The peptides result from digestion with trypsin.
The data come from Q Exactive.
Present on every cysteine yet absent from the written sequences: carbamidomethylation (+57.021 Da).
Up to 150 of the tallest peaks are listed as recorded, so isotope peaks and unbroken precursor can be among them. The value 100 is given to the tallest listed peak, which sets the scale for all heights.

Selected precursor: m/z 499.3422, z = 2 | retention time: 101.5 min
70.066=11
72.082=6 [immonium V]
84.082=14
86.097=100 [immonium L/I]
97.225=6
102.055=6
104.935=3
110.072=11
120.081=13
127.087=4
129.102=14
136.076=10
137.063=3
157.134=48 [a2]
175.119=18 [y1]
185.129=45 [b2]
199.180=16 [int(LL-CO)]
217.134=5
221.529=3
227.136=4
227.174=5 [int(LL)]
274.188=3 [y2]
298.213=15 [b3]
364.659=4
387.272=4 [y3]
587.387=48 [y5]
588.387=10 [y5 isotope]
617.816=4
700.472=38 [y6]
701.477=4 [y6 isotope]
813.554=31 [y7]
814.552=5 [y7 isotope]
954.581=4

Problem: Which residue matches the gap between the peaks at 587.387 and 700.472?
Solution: It works out to 113.085, which fits leucine or isoleucine (L/I) (residue mass 113.084).

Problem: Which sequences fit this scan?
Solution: ALLLSLLVR
Match confidence: 99%